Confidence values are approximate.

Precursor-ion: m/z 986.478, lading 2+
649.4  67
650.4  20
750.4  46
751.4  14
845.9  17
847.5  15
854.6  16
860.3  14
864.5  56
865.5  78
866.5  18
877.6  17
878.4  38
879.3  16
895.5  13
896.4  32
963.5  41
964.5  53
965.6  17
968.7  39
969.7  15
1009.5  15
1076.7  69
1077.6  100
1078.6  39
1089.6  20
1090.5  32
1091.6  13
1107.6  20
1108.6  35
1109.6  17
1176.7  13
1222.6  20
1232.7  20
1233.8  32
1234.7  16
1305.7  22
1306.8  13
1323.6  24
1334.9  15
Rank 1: TYDSGN[Deamidated]TGVLVNTPVMFR
Estimated confidence: very low
Could also be: TYDSGNTGVLVN[Deamidated]TPVMFR - very low
These differ only in where the modification sits.
Observed mass: 1970.941 Da
Identified fragments, taking the likeliest candidate: 649.4 = y_5 | 650.4 = y_5 M+1 | 750.4 = y_6 | 751.4 = y_6 M+1 | 847.5 = y_7-NH3 | 854.6 = y_16 2+ | 864.5 = y_7 | 878.4 = b_9-H2O | 879.3 = b_9-H2O M+1 | 896.4 = b_9 | 963.5 = y_8 | 1009.5 = b_10 | 1076.7 = y_9 | 1090.5 = b_11-H2O | 1108.6 = b_11 | 1109.6 = b_11 M+1 | 1222.6 = b_12 | 1232.7 = y_11 | 1305.7 = b_13-H2O | 1306.8 = b_13-H2O M+1 | 1323.6 = b_13

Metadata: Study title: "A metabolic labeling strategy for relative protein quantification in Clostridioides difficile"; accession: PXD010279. Sample source (organism): Clostridioides difficile 630. Conditions of this sample: strain: 630Δerm; material: cells; extract: cytosolic protein fraction; medium: brain heart infusion (BHI) complex medium; time: late exponential phase; internal standard: 15N-labelled cells grown on 15N-CDCM. The proteins were cleaved with trypsin. Fragmentation by CID; spectra measured on LTQ Orbitrap Velos. The fragment scans are low resolution (about ±0.5 m/z).